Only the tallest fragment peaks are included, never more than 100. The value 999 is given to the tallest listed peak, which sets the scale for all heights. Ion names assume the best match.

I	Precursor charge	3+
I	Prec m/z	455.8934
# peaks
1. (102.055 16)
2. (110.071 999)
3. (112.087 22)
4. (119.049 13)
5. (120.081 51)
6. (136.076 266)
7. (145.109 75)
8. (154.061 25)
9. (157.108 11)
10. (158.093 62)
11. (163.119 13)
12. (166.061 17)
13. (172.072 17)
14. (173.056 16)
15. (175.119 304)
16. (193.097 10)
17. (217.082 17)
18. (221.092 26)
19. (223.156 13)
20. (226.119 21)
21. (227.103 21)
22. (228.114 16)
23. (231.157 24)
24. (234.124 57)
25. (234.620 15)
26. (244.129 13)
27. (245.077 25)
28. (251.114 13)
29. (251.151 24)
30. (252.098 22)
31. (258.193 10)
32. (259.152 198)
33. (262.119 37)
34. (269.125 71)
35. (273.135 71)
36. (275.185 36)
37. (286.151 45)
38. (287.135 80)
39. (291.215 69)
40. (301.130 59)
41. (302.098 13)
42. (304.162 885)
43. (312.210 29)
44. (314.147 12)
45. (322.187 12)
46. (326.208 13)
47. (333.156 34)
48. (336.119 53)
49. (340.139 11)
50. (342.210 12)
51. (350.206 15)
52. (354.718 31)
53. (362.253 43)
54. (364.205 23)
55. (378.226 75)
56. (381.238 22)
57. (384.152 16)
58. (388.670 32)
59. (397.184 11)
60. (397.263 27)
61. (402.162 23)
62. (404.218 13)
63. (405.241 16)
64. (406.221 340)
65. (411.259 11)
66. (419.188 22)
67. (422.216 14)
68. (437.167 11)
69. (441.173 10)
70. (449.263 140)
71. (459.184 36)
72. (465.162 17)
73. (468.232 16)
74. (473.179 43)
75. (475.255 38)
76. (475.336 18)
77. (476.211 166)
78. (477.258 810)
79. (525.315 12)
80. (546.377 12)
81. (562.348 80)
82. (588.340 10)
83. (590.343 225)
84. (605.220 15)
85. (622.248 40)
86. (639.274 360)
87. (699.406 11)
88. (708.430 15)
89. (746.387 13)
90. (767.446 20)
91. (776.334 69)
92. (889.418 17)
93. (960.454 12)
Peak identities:
110.071 imm(H)
304.162 y2+
477.258 b3+
639.274 y5+
406.221 b2+
175.119 y1+
136.076 imm(Y)
590.343 b4+
259.152 b1+
476.211 y4+
449.263 a3+
562.348 a4+
287.135 y2-NH3+
145.109 intact tag
378.226 a2+
273.135 internal-HY-CO
776.334 y6+
158.093 y1-NH3+
301.130 internal-HY
336.119 internal-YGD
120.081 imm(F)
286.151 y2-H2O+
473.179 internal-HYGD
622.248 y5-NH3+
459.184 y4-NH3+
388.670 y6++
221.092 internal-YG
245.077 internal-DE
251.151 internal-LH
231.157 a1+
402.162 y3-NH3+
364.205 b5++
112.087 imm(R-NH3)
419.188 y3+
889.418 y7+
465.162 internal-YGDE
217.082 internal-DE-CO
173.056 internal-GD
102.055 imm(E)
223.156 internal-LH-CO
302.098 internal-GDE
322.187 internal-ALH
960.454 y8+
157.108 y1-H2O+
193.097 internal-YG-CO
Top hit: (itraq4)-NFALHYGDER - 99%
Mods: an iTRAQ 4-plex tag on the N-terminus | Calculated mass: 1364.6595 Da | Matched intensity: 85% | Bonds covered: 9 of 9 | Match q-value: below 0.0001 | Order taken from the database: none

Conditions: The sample was prepared from Mus musculus. Sample conditions: material: sperm; itraq mix: Cmtm4 knockout and wild type. Digestion: trypsin. The mass spectrometer used for acquisition was Q Exactive.